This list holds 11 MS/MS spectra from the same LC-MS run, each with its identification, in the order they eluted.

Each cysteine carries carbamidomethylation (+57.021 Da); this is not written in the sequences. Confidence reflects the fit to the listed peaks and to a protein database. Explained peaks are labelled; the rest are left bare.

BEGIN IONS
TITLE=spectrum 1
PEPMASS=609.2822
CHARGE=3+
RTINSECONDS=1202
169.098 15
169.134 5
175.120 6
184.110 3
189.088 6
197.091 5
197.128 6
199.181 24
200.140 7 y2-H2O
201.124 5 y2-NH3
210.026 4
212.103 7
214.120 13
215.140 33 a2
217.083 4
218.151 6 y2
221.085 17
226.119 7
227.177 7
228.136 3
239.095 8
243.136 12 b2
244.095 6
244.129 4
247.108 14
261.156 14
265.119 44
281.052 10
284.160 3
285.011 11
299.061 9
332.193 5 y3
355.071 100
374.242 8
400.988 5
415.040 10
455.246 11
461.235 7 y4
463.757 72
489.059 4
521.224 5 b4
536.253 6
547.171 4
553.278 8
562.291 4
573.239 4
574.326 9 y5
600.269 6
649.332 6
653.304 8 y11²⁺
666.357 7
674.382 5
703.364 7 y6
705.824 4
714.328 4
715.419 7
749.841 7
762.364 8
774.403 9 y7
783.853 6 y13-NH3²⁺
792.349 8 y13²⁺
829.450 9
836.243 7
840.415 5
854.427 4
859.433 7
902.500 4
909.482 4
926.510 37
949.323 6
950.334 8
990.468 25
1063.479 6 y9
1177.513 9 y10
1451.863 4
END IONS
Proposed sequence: LEDYKNCEAEIENAK - very high, 99%
Error: +2.6 ppm
Bond coverage: 10 of 14

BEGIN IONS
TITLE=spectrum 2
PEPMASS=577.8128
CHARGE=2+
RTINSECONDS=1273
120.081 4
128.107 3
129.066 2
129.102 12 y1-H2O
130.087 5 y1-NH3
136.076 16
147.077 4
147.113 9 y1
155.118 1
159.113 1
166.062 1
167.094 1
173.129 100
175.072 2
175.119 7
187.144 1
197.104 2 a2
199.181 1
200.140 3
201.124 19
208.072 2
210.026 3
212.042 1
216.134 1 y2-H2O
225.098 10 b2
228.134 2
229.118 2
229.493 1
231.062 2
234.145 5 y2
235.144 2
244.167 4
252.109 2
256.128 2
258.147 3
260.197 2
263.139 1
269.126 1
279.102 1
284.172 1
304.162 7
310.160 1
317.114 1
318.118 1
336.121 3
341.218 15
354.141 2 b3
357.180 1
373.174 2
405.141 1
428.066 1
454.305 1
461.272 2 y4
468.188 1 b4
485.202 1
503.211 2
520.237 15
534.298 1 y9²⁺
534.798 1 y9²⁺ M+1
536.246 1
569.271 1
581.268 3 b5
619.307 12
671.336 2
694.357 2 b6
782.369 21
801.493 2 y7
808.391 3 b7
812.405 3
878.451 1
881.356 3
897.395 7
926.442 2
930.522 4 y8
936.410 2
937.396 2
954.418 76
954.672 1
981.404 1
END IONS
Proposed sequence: SHENLINISK - high, 90%
Error: +1.7 ppm
Bond coverage: 9 of 9

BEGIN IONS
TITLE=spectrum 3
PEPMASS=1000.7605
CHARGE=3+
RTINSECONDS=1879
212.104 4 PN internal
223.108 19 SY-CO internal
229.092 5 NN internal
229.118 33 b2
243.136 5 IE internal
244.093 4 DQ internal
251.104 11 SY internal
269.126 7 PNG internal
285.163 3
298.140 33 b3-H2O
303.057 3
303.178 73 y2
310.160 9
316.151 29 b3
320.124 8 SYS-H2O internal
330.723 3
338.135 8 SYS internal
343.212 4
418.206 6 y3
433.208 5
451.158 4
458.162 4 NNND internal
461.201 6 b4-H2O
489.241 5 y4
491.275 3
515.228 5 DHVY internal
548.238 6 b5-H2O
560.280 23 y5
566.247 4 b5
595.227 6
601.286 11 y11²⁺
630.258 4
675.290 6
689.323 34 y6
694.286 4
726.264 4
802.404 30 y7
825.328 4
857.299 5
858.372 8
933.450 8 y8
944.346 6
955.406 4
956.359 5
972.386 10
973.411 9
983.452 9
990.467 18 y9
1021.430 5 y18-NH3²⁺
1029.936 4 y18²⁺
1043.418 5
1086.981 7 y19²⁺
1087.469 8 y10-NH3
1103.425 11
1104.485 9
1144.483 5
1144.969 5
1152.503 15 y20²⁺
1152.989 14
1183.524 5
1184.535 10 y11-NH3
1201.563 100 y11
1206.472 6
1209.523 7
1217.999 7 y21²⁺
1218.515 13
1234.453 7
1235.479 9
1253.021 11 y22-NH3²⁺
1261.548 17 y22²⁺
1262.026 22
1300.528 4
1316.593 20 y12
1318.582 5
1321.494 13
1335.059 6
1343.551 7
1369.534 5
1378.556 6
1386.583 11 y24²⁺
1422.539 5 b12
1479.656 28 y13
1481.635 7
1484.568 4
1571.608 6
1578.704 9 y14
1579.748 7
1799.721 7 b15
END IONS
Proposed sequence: DLSYSMMNNNDHVYDPNGMIEAADQR - very high, 99%
Error: +3.8 ppm
Bond coverage: 19 of 25

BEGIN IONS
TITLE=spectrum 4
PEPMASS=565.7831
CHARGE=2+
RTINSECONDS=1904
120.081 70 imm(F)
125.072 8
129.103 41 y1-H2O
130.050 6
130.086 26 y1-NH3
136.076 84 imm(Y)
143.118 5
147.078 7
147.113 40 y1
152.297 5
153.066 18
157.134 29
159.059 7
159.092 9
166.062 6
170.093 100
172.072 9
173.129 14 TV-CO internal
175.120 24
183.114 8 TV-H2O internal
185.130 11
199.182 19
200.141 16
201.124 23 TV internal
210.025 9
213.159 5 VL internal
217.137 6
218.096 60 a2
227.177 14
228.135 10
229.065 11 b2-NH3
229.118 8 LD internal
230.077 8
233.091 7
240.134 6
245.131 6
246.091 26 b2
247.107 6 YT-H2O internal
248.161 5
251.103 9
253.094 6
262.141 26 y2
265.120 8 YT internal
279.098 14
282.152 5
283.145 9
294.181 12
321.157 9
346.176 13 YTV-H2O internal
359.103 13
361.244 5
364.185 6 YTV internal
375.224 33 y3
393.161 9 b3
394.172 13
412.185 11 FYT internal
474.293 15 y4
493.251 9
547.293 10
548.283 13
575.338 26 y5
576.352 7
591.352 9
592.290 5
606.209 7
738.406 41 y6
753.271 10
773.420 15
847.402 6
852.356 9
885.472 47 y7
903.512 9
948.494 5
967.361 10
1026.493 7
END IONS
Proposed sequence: NMFYTVLDK - very high, 99%
Error: +3.4 ppm
Bond coverage: 7 of 8

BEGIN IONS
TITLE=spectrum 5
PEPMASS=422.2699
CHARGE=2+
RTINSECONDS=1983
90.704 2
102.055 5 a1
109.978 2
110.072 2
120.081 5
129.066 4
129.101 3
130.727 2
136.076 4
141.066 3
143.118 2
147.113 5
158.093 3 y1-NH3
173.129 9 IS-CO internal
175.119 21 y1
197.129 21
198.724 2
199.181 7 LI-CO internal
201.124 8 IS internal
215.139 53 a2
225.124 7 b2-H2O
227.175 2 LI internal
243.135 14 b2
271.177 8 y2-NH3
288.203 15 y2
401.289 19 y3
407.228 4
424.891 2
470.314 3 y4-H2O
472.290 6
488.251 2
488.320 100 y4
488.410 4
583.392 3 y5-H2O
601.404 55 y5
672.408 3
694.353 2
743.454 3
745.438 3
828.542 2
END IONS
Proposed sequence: ELISLLR - very high, 98%
Error: +3.2 ppm
Bond coverage: 5 of 6

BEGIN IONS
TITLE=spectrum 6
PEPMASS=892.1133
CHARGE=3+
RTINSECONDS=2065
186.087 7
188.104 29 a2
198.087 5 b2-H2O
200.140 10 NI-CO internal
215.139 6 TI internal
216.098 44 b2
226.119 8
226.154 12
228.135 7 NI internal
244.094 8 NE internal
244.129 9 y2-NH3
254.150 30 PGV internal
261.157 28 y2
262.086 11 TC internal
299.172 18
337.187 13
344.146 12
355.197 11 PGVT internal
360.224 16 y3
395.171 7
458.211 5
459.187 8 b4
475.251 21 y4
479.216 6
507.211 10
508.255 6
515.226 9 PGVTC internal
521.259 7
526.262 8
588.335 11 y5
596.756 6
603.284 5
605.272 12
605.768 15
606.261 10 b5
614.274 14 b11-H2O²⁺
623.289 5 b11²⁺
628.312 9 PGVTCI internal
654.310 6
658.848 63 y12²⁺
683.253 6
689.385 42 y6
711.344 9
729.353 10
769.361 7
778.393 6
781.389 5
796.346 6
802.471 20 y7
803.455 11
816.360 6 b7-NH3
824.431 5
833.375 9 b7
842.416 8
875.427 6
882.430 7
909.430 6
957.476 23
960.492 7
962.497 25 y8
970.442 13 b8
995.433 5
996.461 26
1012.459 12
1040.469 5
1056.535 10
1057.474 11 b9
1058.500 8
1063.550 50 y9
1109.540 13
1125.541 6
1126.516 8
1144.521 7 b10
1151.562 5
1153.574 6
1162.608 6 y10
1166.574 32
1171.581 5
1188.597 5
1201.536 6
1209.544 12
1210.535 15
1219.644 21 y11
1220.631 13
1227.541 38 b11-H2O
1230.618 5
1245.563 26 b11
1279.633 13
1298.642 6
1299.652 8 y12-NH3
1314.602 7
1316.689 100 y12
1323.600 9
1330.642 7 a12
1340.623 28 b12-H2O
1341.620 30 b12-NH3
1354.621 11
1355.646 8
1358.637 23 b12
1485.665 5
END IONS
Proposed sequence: NTNEFNIHSSTIPGVTCITLDVNK - very high, 99%
Error: +4.2 ppm
Bond coverage: 19 of 23

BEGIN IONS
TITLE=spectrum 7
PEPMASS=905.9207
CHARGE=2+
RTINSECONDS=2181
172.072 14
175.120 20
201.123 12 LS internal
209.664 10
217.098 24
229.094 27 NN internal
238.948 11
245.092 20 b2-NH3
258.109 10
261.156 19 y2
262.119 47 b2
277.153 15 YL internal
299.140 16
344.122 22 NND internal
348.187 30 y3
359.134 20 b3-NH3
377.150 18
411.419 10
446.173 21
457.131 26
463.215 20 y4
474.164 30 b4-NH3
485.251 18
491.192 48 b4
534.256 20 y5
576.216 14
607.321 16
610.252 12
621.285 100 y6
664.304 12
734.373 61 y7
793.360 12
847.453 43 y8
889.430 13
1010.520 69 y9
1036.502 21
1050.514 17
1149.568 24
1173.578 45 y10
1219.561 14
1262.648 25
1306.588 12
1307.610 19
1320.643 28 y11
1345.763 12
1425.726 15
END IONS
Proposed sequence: FNNDFYYLLSADSNK - very high, 99%
Error: +3.2 ppm
Bond coverage: 11 of 14

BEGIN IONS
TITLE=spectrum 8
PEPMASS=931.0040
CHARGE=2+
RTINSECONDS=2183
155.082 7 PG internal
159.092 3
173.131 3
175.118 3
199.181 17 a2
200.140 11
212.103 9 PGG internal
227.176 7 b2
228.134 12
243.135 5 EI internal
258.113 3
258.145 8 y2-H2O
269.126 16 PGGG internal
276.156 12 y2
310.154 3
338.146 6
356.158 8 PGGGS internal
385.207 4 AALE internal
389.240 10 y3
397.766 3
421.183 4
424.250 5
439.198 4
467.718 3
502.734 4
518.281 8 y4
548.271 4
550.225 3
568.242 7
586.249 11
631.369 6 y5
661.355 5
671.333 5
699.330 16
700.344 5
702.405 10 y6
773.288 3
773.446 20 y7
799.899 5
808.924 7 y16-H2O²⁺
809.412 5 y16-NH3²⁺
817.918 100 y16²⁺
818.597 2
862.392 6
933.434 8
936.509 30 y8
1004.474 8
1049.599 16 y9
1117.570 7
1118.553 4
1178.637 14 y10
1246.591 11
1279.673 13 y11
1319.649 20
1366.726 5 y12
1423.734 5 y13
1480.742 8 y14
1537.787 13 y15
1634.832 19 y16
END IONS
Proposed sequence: ILPGGGSTEIYAALEIEK - very high, 99%
Error: +2.9 ppm
Bond coverage: 15 of 17

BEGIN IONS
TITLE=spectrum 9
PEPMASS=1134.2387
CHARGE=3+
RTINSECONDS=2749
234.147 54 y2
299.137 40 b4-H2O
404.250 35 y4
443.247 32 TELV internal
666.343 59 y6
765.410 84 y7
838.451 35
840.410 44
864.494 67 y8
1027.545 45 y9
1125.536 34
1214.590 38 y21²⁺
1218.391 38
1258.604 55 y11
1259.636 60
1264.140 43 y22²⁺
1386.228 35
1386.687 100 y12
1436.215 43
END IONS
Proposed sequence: GASTTLTELVQSIDKNNEIQCAYVVFDAVSK - high, 90%
Error: +2.2 ppm
Bond coverage: 10 of 30

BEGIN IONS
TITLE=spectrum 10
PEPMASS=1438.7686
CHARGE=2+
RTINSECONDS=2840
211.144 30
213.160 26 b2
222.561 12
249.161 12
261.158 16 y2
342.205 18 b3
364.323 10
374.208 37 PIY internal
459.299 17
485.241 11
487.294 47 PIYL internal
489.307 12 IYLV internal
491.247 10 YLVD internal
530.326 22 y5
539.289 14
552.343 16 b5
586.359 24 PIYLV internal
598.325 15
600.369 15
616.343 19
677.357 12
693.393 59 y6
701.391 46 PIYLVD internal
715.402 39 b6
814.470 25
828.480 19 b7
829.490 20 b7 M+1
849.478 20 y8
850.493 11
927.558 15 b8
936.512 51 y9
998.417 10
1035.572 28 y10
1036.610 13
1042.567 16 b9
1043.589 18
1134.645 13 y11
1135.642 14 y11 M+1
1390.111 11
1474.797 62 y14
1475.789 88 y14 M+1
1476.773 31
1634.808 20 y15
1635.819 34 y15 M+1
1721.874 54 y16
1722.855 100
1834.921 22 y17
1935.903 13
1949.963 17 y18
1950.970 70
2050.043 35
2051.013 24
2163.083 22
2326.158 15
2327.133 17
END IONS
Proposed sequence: LVEPIYLVDISCPQDVVSGVYGVLNK - very high, 99%
Error: +6.4 ppm
Bond coverage: 17 of 25

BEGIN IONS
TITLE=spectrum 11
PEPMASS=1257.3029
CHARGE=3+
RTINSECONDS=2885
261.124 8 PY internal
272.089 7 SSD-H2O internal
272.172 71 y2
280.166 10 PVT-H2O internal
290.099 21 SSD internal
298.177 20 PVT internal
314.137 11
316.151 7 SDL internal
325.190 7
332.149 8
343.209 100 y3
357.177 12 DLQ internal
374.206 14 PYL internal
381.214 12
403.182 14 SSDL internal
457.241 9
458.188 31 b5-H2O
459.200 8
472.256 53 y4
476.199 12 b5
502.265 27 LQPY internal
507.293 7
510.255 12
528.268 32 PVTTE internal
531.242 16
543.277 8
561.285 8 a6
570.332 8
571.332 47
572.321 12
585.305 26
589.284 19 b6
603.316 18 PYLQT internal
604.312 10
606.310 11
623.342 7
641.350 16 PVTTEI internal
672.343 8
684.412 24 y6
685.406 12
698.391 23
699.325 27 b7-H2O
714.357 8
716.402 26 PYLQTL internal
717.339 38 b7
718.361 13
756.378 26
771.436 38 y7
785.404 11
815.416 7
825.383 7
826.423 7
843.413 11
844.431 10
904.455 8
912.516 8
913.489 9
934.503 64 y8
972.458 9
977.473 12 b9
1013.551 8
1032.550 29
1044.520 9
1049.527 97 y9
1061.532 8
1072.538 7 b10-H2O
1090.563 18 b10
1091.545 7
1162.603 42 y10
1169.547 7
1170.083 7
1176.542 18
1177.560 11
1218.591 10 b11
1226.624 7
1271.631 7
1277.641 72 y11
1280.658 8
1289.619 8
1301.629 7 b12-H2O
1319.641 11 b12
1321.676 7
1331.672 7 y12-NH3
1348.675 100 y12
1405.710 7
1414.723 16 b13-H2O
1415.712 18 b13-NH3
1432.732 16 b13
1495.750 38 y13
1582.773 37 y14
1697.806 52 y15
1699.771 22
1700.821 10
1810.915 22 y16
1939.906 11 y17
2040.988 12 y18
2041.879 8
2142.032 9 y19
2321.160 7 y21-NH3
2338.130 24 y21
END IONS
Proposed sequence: SVSSDLQPYLQTLPVTTEIDSFADIDYSLVEAPR - very high, 99%
Error: +6.5 ppm
Bond coverage: 25 of 33

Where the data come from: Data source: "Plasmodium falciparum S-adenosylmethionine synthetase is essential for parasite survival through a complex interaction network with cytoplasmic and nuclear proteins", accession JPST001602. Recorded for this sample: organism: Plasmodium falciparum; strain: NF54; extract: streptavidin pull-down of biotinylated proteins; method: nanoLC-MS/MS Orbitrap Exploris 480 DDA positive mode. For digestion, trypsin was used. Fragment ions were generated by HCD.